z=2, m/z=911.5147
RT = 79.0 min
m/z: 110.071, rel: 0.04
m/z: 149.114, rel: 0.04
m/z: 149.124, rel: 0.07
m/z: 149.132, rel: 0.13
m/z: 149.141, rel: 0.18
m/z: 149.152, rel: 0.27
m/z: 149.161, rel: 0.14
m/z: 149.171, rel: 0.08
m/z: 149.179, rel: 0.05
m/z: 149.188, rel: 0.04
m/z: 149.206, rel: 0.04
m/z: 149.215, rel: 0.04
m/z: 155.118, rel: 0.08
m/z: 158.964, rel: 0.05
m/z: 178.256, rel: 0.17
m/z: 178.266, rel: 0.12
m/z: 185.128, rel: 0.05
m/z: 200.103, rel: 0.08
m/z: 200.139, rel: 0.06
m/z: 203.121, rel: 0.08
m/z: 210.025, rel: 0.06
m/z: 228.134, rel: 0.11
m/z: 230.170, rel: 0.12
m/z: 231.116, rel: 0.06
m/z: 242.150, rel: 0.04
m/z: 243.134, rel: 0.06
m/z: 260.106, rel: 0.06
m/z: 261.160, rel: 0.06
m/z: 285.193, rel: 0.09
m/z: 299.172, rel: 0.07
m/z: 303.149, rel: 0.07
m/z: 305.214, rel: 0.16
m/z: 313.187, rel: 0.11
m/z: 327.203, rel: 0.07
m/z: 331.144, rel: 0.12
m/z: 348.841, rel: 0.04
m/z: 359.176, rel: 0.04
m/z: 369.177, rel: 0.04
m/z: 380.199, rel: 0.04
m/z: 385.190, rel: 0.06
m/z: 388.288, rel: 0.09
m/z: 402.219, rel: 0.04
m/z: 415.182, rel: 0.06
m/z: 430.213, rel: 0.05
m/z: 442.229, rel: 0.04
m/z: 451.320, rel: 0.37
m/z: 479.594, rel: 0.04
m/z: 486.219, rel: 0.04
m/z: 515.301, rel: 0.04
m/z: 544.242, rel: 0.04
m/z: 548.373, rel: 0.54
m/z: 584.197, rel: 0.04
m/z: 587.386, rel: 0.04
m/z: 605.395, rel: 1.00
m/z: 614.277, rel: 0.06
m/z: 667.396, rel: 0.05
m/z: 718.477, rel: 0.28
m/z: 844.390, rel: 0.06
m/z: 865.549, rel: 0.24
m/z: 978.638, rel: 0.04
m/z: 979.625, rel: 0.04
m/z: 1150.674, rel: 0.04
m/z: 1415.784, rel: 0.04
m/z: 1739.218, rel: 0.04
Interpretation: VMAGALEGDLFIGPK[+304.2071]
Match probability: 50%
Runners-up: VMAGALEGDIFIGPK[+304.2071] (confidence 50%)
I/L variants: identical fragment masses.
Marked peaks for the first candidate:
internal AL	185.128
internal AGA	200.103
a2	203.121
b2	231.116
internal GAL	242.150
internal LE	243.134
internal MAG	260.106
internal LF	261.160
cleaved tag	305.214
internal AGAL	313.187
internal MAGA	331.144
b4	359.176
a5	402.219
internal LEGD	415.182
b5	430.213
y1	451.320
y2	548.373
y3-H2O	587.386
y3	605.395
y4	718.477
b9	844.390
y5	865.549
y6	978.638
y8	1150.674

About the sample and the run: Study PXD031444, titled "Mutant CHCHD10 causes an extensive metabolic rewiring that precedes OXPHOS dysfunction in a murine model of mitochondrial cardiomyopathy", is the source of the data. The biological material was derived from Mus musculus. The sample: material: heart. Digested with trypsin. Which instrument and fragmentation? Orbitrap Fusion Lumos and HCD.